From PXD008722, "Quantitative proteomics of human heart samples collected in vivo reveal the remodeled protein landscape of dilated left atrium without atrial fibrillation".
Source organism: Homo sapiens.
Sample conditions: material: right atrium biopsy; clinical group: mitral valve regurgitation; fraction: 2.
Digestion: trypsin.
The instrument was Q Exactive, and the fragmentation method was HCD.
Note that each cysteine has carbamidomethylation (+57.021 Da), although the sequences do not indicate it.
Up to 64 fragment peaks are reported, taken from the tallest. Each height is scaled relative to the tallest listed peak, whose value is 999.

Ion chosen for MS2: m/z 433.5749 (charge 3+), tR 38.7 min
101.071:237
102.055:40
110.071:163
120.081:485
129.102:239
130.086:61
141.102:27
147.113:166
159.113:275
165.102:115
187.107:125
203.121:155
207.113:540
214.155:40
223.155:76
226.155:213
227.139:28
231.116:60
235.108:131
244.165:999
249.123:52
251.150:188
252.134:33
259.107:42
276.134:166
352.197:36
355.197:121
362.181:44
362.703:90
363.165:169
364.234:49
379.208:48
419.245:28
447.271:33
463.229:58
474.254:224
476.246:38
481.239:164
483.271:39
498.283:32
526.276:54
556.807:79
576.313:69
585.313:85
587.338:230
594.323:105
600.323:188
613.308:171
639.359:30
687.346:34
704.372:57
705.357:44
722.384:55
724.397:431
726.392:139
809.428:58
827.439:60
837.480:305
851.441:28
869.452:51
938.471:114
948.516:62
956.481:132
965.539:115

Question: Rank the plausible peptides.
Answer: VSFQLHITEPK, 99%

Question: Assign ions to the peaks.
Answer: 101.071 immonium Q | 102.055 immonium E | 110.071 immonium H | 120.081 immonium F | 129.102 y(1)-H2O | 130.086 y(1)-NH3 | 147.113 y(1) | 159.113 a(2) | 187.107 b(2) | 207.113 int SF-CO | 223.155 int LH-CO | 226.155 y(2)-H2O | 227.139 y(2)-NH3 | 235.108 int SF | 244.165 y(2) | 251.150 int LH | 276.134 int FQ | 352.197 int HIT | 355.197 y(3)-H2O | 362.703 y(6)(2+) | 363.165 int SFQ | 364.234 int LHI | 379.208 int QLH | 419.245 y(7)(2+) | 474.254 y(4) | 476.246 int SFQL | 481.239 int HITE | 483.271 y(8)(2+) | 526.276 int FQLH | 556.807 y(9)(2+) | 587.338 y(5) | 600.323 y(10)(2+) | 724.397 y(6) | 837.480 y(7) | 948.516 y(8)-NH3 | 965.539 y(8)

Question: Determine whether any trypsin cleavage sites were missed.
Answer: Zero.

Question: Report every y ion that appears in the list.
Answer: y1, y2, y4, y5, y6, y7, y8, y9 and y10.

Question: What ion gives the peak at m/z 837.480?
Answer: Ion y(7) is the peak at m/z 837.480: the last 7 residues (LHITEPK), charge 1+.

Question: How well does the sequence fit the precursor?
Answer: m/z (calc) = 433.5750; error = -0.1 ppm.